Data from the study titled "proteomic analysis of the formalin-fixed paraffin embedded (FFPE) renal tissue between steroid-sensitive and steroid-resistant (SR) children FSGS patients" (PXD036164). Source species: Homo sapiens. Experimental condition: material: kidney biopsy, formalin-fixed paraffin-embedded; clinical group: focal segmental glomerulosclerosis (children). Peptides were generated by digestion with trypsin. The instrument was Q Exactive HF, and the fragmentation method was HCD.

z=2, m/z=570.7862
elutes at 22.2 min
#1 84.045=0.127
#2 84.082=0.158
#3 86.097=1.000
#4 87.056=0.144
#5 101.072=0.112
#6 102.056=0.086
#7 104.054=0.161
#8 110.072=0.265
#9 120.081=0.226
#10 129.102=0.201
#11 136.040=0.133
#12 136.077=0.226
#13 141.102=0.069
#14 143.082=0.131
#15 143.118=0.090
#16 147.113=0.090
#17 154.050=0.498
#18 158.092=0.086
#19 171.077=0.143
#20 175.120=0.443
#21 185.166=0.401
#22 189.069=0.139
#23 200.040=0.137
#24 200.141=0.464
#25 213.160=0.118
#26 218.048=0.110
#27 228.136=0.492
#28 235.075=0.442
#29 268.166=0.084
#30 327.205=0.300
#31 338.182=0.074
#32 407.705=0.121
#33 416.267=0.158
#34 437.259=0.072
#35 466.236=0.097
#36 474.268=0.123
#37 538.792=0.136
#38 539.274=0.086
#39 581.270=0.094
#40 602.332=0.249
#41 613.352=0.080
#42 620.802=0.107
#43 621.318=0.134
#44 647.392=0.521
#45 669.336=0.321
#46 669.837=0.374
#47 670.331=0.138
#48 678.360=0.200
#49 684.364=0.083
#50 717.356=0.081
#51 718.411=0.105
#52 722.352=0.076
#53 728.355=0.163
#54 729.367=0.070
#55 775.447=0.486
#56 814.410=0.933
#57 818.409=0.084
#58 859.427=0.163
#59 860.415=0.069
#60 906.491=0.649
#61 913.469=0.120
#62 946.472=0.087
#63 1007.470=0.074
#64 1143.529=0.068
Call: SM[Oxidation]MGAPIVYR
Reliability: 99%
Molecular formula: C49H81N13O14S2
Calculated monoisotopic mass: 1139.5467 Da
Precursor mass error: +9.7 ppm
Intensity explained: 33%
Order not shown by the fragments: S1-M2, P6-I7
Marked peaks:
86.097  imm(L/I)
104.054  imm(M)
136.077  imm(Y)
158.092  y1-NH3
171.077  b2-CH4SO
175.120  y1
235.075  b2
338.182  y2
437.259  y3
647.392  y5
718.411  y6
775.447  y7
906.491  y8
Probable co-eluting peptide: NLVPDADIQR, charge 2, m/z 570.81; its peaks: b2 228.136, b3 327.205, y3 416.267, y5 602.332, y6 717.356, y7 814.410